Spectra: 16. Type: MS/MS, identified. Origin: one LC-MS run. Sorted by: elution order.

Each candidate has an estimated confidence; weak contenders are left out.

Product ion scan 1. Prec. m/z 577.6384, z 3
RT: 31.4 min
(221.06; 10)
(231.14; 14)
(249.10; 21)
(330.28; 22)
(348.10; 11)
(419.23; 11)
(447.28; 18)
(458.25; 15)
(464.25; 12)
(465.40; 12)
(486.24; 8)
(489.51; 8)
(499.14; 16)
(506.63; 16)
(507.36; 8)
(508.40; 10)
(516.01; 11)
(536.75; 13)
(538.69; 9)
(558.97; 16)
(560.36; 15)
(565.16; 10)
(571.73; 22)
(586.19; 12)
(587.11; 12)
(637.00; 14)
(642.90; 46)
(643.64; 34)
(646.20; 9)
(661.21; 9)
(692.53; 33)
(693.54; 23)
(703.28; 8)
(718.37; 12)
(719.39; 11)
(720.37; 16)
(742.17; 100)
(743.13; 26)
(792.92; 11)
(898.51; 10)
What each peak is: y6 = 720.37, y8^2 = 486.24, y9^2 = 536.75, y10^2 = 586.19, y11^2 = 642.90, y12^2 = 692.53, y13^2 = 742.17, b2 = 249.10, b4 = 447.28, b5 = 560.36, b9^2 = 506.63, b11^2 = 643.64, b2-H2O = 231.14, a2 = 221.06, b3-H2O or b6^2 = 330.28
Potential peptides:
- FTVVIVTHNM[Oxidation]QQAAR 0.99
Modifications: oxidation on M10; Chemical formula: C75H123N23O22S; Measured neutral mass: 1729.893 Da

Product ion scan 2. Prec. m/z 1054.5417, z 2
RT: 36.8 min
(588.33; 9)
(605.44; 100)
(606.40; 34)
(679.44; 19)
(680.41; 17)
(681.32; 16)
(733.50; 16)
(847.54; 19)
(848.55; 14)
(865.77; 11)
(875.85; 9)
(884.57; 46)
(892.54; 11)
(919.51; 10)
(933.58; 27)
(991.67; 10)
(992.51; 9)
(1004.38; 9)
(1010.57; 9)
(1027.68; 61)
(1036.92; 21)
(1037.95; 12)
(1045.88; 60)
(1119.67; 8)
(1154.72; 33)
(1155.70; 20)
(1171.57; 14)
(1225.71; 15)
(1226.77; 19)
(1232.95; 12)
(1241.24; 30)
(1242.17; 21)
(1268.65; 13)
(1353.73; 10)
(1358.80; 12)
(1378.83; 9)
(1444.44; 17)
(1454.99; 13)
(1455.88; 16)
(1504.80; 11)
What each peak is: y5 = 605.44, y6 = 733.50, y7 = 847.54, y8 = 1010.57, y10 = 1154.72, y11 = 1225.71, y12 = 1353.73, y18^2 = 933.58, y5-NH3 = 588.33, b14-NH3 = 1358.80, parent-H2O^2 = 1045.88, y5 iso1 = 606.40, y10 iso1 = 1155.70
Potential peptides:
- ELVGPSATQAGSYNKPGYLR 0.90
Modifications: none; Chemical formula: C93H146N26O30; Measured neutral mass: 2107.069 Da

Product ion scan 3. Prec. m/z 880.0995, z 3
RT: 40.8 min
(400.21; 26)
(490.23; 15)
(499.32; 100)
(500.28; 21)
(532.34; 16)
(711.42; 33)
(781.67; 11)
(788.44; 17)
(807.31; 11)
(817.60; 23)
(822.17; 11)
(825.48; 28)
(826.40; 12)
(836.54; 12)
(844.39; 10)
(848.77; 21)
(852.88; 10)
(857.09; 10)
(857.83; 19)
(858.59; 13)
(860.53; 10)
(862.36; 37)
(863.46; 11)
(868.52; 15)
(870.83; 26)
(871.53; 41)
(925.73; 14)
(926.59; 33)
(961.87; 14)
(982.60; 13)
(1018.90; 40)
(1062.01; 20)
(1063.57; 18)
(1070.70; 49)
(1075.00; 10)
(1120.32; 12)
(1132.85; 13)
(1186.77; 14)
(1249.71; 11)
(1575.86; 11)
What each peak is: y3 = 400.21, y4 = 499.32, y6 = 711.42, y7 = 825.48, y8 = 926.59, y9 = 1063.57, y11 = 1249.71, y15^2 = 857.83, y17^2 = 961.87, y18^2 = 1018.90, y19^2 = 1075.00, y20^2 = 1132.85, y21^3 = 817.60, b4 = 490.23, b14 = 1575.86, b15^2 = 857.09, b19^2 = 1070.70, b20^2 = 1120.32, b22^3 = 822.17, y9^2 or y14-H2O^3 = 532.34, b7 or b14^2 = 788.44, y14^2 or y7-H2O = 807.31, y4 iso1 = 500.28, y7 iso1 = 826.40
Potential peptides:
- TSWDINAHTLHIADHTNPDVPQR 0.99
Modifications: none; Chemical formula: C114H172N36O37; Measured neutral mass: 2637.277 Da

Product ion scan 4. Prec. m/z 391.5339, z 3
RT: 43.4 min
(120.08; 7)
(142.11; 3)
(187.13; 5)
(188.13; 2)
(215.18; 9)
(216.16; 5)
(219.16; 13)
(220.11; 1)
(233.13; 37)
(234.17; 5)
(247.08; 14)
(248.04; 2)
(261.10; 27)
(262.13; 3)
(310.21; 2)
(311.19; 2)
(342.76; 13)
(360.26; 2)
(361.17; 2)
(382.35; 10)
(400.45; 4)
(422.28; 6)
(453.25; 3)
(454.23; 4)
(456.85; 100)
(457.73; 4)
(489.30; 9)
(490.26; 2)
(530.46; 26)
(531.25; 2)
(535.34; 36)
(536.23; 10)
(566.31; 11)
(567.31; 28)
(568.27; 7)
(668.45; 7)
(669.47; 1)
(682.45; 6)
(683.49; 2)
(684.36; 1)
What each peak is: y3 = 361.17, y5^2 = 342.76, y6^2 = 400.45, y7^2 = 456.85, y8^2 = 530.46, b2 = 261.10, b4 = 489.30, a2 = 233.13, immonium F = 120.08, b4 iso1 = 490.26
Potential peptides:
- LFIDWHGER 0.99
Modifications: none; Chemical formula: C55H77N15O14; Measured neutral mass: 1171.580 Da

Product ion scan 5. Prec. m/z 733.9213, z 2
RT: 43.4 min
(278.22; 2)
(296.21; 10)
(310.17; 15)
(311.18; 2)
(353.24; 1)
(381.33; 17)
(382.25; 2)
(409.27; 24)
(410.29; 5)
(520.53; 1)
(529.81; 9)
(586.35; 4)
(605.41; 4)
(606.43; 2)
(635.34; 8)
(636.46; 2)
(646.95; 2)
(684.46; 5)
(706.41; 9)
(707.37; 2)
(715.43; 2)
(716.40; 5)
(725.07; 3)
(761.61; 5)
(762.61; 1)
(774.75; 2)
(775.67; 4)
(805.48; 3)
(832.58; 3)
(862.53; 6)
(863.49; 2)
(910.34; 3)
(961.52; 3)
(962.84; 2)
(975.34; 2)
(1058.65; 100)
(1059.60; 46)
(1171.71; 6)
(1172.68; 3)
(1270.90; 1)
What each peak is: y6 = 635.34, y7 = 706.41, y8 = 805.48, y9 = 862.53, y10 = 961.52, y11 = 1058.65, y11^2 = 529.81, y12 = 1171.71, y12^2 = 586.35, y14^2 = 684.46, b3 = 296.21, b4 = 409.27, b6 = 605.41, b8 = 761.61, b9 = 832.58, b3-H2O = 278.22, a4 = 381.33, parent-H2O^2 = 725.07, b4 iso1 = 410.29, b6 iso1 = 606.43, y6 iso1 = 636.46, y7 iso1 = 707.37, b8 iso1 = 762.61, y9 iso1 = 863.49, y11 iso1 = 1059.60, y12 iso1 = 1172.68
Potential peptides:
- VPVIPVGVAGSQTSR 0.99
Modifications: none; Chemical formula: C64H111N19O20; Measured neutral mass: 1465.828 Da

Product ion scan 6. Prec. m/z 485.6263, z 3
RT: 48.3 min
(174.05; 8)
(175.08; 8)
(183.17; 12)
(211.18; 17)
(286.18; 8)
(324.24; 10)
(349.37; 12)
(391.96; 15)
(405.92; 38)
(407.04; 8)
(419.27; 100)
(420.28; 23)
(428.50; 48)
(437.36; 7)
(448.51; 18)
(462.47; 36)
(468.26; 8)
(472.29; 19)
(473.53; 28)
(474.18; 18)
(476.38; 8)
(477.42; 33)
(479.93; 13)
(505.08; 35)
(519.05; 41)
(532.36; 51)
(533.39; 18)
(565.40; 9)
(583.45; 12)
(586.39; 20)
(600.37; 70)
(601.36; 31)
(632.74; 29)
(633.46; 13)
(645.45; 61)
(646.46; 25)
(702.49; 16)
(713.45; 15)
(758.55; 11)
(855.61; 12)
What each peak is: y3 = 419.27, y4 = 532.36, y5 = 645.45, y6 = 758.55, y7 = 855.61, y7^2 = 428.50, b2 = 286.18, b3 = 472.29, b4 = 600.37, b5^2 = 349.37, b6^2 = 405.92, b7^2 = 462.47, b8^2 = 519.05, parent-H2O^3 = 479.93, y3 iso1 = 420.28, y4 iso1 = 533.39, b4 iso1 = 601.36, y5 iso1 = 646.46
Potential peptides:
- REWKPLLIPFR 0.99
Modifications: none; Chemical formula: C71H111N19O14; Measured neutral mass: 1453.857 Da

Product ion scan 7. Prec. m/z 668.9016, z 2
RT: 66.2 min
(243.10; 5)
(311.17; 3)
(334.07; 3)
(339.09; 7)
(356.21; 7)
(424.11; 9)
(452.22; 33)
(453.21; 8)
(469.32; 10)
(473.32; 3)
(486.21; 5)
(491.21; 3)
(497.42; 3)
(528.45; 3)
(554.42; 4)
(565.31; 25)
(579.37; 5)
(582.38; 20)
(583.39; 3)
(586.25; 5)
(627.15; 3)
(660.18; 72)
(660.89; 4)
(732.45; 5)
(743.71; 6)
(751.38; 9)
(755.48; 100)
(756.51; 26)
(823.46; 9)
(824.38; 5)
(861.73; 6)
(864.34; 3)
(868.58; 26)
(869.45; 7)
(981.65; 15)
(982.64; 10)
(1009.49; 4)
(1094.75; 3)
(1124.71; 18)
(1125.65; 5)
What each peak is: y7 = 755.48, y8 = 868.58, y9 = 981.65, y10 = 1094.75, b2 = 243.10, b3 = 356.21, b4 = 469.32, b5 = 582.38, y5-NH3 = 528.45, b3-NH3 = 339.09, b4-NH3 = 452.22, b5-NH3 = 565.31, a5 = 554.42, parent-H2O^2 = 660.18, b4-NH3 iso1 = 453.21, b5 iso1 = 583.39, y7 iso1 = 756.51, y8 iso1 = 869.45, y9 iso1 = 982.64
Potential peptides:
- QNILLPLELAGR 0.90
Modifications: none; Chemical formula: C60H105N17O17; Measured neutral mass: 1335.789 Da

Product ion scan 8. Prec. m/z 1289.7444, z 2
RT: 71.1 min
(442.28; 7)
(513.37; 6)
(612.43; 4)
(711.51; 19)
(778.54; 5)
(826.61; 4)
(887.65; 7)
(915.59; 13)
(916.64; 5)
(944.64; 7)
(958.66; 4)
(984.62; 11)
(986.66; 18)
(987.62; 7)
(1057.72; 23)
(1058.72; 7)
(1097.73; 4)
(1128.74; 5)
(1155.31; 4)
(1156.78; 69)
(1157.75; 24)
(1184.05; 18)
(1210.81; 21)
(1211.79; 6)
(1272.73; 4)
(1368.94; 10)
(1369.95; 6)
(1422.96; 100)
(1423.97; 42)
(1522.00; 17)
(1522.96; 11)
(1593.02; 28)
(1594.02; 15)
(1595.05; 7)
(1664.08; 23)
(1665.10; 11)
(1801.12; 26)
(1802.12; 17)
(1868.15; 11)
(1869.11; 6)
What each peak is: y4 = 442.28, y5 = 513.37, y6 = 612.43, y7 = 711.51, y8 = 826.61, y10 = 984.62, y11 = 1097.73, y12 = 1210.81, y14 = 1422.96, y15 = 1522.00, y16 = 1593.02, y17 = 1664.08, y18 = 1801.12, y24^2 = 1155.31, y25^2 = 1184.05, b9 = 778.54, b10 = 915.59, b11 = 986.66, b12 = 1057.72, b13 = 1156.78, b15 = 1368.94, b17 = 1595.05, b20 = 1868.15, a10 = 887.65, a11 = 958.66, a13 = 1128.74, b10 iso1 = 916.64, b11 iso1 = 987.62, b12 iso1 = 1058.72, b13 iso1 = 1157.75, y12 iso1 = 1211.79, b15 iso1 = 1369.95, y14 iso1 = 1423.97, y15 iso1 = 1522.96, y16 iso1 = 1594.02, y17 iso1 = 1665.10, y18 iso1 = 1802.12, b20 iso1 = 1869.11
Potential peptides:
- LVGPIAGGIHAAVPDLLSADVVAPGLR 0.99
Modifications: none; Chemical formula: C117H196N32O33; Measured neutral mass: 2577.474 Da

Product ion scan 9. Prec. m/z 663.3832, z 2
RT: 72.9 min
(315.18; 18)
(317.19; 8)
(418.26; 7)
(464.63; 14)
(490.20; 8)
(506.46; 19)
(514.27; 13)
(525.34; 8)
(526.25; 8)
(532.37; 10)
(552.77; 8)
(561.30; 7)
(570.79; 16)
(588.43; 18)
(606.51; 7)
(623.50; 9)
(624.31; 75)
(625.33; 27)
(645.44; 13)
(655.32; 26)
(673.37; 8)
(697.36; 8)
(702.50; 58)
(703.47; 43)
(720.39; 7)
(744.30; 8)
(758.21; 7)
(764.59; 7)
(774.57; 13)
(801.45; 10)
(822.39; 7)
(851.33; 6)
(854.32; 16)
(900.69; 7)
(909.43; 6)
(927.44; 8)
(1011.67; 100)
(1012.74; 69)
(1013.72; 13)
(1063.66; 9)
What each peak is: y6 = 702.50, y7 = 801.45, y9 = 1011.67, y9^2 = 506.46, b3 = 315.18, b5 = 525.34, b6 = 624.31, y3-NH3 = 418.26, y5-NH3 = 588.43, b6 iso1 = 625.33, y9 iso1 = 1012.74
Potential peptides:
- DAQPLVPLGLFR 0.90
Modifications: none; Chemical formula: C62H100N16O16; Measured neutral mass: 1324.752 Da

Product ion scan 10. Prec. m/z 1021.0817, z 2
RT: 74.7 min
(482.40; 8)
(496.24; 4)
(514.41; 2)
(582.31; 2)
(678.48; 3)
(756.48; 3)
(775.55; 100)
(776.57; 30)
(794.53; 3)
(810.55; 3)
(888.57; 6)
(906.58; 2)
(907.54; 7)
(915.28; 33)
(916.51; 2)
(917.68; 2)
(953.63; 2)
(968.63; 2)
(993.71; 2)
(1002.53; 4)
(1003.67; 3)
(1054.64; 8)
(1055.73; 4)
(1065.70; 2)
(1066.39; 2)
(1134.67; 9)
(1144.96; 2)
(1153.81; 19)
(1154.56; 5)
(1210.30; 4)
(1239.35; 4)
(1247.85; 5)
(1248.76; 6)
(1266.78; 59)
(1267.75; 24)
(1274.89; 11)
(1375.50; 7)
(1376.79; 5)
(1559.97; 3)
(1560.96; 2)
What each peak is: y4 = 482.40, y6 = 678.48, y7 = 775.55, y8 = 888.57, y10 = 1134.67, y11 = 1247.85, y17^2 = 915.28, b5 = 496.24, b8 = 794.53, b9 = 907.54, b11 = 1153.81, b12 = 1266.78, b15 = 1559.97, y9-NH3 = 1002.53, b12-H2O = 1248.76, y7 iso1 = 776.57, b12 iso1 = 1267.75, b15 iso1 = 1560.96
Potential peptides:
- VIPDAGLQIDMIPPVPLPR 0.99
Modifications: none; Chemical formula: C94H157N23O25S; Measured neutral mass: 2040.149 Da

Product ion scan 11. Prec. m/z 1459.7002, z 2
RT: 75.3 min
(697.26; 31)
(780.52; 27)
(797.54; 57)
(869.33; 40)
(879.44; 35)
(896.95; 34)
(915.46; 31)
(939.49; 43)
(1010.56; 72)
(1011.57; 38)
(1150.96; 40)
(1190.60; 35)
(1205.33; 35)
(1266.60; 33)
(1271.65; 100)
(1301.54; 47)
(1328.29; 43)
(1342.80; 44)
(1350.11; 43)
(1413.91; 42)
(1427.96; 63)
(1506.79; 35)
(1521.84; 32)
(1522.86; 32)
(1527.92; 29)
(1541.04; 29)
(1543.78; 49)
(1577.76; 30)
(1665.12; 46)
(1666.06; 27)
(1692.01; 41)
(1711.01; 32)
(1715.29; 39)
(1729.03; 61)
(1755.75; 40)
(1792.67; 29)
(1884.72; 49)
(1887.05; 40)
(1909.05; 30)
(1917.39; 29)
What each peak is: y7 = 797.54, y9 = 939.49, y10 = 1010.56, y13 = 1271.65, y14 = 1342.80, y15 = 1413.91, y18 = 1729.03, y25^2 = 1266.60, b9 = 915.46, b11 = 1190.60, b19 = 1909.05, y7-NH3 = 780.52, y10 iso1 = 1011.57
Potential peptides:
- SLADAAWAEFQSVEAAGGM[Oxidation]AAALTGDHVR 0.90
Modifications: oxidation on M19; Chemical formula: C125H192N36O43S; Measured neutral mass: 2917.386 Da

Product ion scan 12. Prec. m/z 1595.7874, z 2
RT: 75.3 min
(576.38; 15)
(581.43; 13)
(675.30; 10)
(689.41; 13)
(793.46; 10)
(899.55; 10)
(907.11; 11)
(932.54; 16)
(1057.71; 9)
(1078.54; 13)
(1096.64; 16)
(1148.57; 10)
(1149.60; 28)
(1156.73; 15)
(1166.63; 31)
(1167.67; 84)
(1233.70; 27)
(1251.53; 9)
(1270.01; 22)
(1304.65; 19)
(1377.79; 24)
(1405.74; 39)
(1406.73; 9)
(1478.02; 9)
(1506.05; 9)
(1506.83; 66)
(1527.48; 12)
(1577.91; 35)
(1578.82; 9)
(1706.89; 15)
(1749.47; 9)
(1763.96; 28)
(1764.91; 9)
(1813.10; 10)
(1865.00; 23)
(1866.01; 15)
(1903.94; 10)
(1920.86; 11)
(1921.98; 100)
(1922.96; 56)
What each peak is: y5 = 576.38, y8 = 932.54, y11 = 1233.70, y12 = 1304.65, y13 = 1405.74, y15 = 1577.91, y16 = 1706.89, y17 = 1763.96, y18 = 1865.00, y19 = 1921.98, b6 = 689.41, b8 = 899.55, b10 = 1156.73, b11 = 1270.01, y19-H2O = 1903.94, a9 = 1057.71, y13 iso1 = 1406.73, y15 iso1 = 1578.82, y17 iso1 = 1764.91, y18 iso1 = 1866.01, y19 iso1 = 1922.96
Potential peptides:
- LVIAYEPIWAIGTGETATADDAQEVC[Carbamidomethyl]GAIR 0.90
Modifications: carbamidomethylation on C26; Chemical formula: C140H220N36O47S; Measured neutral mass: 3189.560 Da

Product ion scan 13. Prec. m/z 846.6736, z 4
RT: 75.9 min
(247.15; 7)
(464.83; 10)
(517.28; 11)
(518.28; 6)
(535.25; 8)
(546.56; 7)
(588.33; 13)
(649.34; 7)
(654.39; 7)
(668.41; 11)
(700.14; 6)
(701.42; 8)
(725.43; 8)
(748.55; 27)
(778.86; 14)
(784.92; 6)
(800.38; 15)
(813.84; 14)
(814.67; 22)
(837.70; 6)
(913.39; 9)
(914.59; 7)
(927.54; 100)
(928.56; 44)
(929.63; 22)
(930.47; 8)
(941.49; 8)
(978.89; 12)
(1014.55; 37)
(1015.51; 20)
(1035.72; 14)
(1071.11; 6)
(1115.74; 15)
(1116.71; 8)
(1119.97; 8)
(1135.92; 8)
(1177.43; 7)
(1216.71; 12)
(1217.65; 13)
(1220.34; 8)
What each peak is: y4 = 517.28, y5 = 588.33, y6 = 701.42, y8 = 927.54, y9 = 1014.55, y10 = 1115.74, y11 = 1216.71, b2 = 247.15, b7 = 748.55, b19^2 = 978.89, b24-H2O^2 = 1220.34, y8 iso1 = 928.56, y9 iso1 = 1015.51, y10 iso1 = 1116.71
Potential peptides:
- FVAADLMSQAEHDPMAAAVLVTTSPELADQVR 0.90
Modifications: none; Chemical formula: C146H235N39O49S2; Measured neutral mass: 3382.665 Da

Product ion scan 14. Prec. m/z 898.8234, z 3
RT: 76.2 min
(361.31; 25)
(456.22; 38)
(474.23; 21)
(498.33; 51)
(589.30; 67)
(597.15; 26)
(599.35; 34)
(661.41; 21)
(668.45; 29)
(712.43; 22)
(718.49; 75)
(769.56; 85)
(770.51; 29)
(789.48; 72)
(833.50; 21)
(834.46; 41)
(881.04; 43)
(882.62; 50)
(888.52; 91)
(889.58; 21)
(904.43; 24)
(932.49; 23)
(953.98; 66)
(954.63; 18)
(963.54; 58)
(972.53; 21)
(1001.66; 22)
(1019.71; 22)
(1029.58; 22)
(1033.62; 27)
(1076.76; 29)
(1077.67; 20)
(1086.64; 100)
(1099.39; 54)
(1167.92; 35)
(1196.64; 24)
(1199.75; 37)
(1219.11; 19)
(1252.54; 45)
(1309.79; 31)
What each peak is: y3 = 361.31, y4 = 474.23, y5 = 589.30, y6 = 718.49, y7 = 789.48, y8 = 888.52, y9 = 1001.66, y20^2 = 1099.39, b5 = 498.33, b17^2 = 904.43, b18^2 = 953.98, b22^2 = 1167.92, y13-H2O^2 = 712.43, y8 iso1 = 889.58
Potential peptides:
- ALLSLPGQEQESLAQQIVAEDLSVR 0.90
Modifications: none; Chemical formula: C116H196N32O41; Measured neutral mass: 2693.448 Da

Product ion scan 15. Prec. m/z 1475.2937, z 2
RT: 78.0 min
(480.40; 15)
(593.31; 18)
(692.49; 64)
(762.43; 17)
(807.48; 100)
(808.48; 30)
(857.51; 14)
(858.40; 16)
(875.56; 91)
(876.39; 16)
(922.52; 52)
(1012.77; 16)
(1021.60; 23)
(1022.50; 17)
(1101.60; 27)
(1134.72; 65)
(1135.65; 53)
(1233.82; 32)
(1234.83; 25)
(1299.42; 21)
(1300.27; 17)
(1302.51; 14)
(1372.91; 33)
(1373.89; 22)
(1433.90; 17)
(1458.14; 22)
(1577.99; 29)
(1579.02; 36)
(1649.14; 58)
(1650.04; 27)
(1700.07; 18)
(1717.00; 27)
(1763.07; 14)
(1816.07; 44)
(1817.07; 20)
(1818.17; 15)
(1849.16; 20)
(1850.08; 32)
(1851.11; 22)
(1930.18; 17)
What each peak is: y4 = 480.40, y5 = 593.31, y6 = 692.49, y7 = 807.48, y8 = 922.52, y9 = 1021.60, y10 = 1134.72, y11 = 1233.82, y13 = 1433.90, y15 = 1577.99, y16 = 1649.14, y18 = 1849.16, y25^2 = 1299.42, b8 = 762.43, b9 = 875.56, b11 = 1101.60, b14 = 1372.91, b18 = 1717.00, b19 = 1816.07, b9-H2O = 857.51, b9-NH3 = 858.40, y7 iso1 = 808.48, b9 iso1 = 876.39, y9 iso1 = 1022.50, y10 iso1 = 1135.65, y11 iso1 = 1234.83, b14 iso1 = 1373.89, y16 iso1 = 1650.04, b19 iso1 = 1817.07
Potential peptides:
- GPVVHGTNLPESLAGSTVVLVDDVLFTGR 0.99
Modifications: none; Chemical formula: C131H213N35O42; Measured neutral mass: 2948.573 Da

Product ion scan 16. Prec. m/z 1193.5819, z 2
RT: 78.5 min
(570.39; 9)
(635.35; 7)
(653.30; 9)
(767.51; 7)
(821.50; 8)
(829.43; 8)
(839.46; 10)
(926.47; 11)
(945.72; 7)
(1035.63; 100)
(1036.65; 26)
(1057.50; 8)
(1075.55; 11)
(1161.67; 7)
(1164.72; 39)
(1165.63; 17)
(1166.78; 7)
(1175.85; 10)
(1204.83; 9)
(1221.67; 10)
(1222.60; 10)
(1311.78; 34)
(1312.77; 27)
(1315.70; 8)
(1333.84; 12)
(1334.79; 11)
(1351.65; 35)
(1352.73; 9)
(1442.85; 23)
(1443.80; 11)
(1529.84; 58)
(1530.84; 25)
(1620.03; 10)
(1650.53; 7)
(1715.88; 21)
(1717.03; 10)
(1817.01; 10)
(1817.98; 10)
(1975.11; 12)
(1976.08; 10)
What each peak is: y9 = 1035.63, y10 = 1164.72, y11 = 1311.78, y12 = 1442.85, y13 = 1529.84, y14 = 1715.88, y15 = 1817.01, y17 = 1975.11, b6 = 570.39, b10 = 1075.55, b11 = 1222.60, b12 = 1351.65, b7-H2O = 653.30, b8-H2O = 839.46, b9-H2O = 926.47, b10-H2O = 1057.50, a8 = 829.43, y9 iso1 = 1036.65, y10 iso1 = 1165.63, y11 iso1 = 1312.77, b12 iso1 = 1352.73, y12 iso1 = 1443.80, y13 iso1 = 1530.84, y14 iso1 = 1717.03, y15 iso1 = 1817.98, y17 iso1 = 1976.08
Potential peptides:
- NPVTGTTWSMFEPMLDYVVAK 0.90
Modifications: none; Chemical formula: C109H164N24O32S2; Measured neutral mass: 2385.149 Da

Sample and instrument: Origin (species): Cutibacterium granulosum DSM 20700. The proteins were cleaved with trypsin. The fragmentation method was CID, and the measurements were made on Orbitrap Fusion Lumos. Fragment masses are of low resolution, good to about 0.5 m/z.